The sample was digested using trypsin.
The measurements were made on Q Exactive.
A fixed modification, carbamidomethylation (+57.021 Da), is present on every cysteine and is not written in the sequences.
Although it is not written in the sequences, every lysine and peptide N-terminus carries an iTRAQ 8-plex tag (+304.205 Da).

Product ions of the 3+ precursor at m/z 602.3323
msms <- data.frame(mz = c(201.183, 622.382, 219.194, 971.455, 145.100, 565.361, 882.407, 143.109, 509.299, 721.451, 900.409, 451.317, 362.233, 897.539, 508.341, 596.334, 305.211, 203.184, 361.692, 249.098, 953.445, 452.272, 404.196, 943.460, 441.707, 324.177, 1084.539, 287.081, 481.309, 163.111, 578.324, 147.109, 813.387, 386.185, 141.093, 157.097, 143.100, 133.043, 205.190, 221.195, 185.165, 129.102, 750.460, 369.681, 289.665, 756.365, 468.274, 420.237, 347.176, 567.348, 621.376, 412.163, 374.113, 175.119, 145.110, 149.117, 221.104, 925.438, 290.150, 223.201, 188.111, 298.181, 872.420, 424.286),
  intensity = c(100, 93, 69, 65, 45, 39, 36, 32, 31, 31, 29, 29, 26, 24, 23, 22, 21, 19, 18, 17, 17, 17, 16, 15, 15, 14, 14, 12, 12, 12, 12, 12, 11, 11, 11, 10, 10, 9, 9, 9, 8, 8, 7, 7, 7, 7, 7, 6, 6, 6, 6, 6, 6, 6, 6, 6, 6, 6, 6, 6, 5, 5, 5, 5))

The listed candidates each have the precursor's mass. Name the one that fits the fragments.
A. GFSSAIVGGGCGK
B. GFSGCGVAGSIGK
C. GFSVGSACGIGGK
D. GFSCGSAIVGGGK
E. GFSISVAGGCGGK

D fits best. Count of matched b and y ions: 5 for A, 6 for B, 6 for C, 12 for D and 6 for E.

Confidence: very high
Assigned peaks: y1 (451.317), y2 (508.341), y3 (565.361), y4 (622.382), y5 (721.451), b1 (362.233), b2 (509.299), b3 (596.334), b4 (756.365), b5 (813.387), b7 (971.455), b8 (1084.539), b3-H2O (578.324), b6-H2O (882.407), b7-H2O (953.445), a2 (481.309), a7 (943.460), VG-CO internal (129.102), VG internal (157.097), C(cam) immonium (133.043), tag ion (305.211)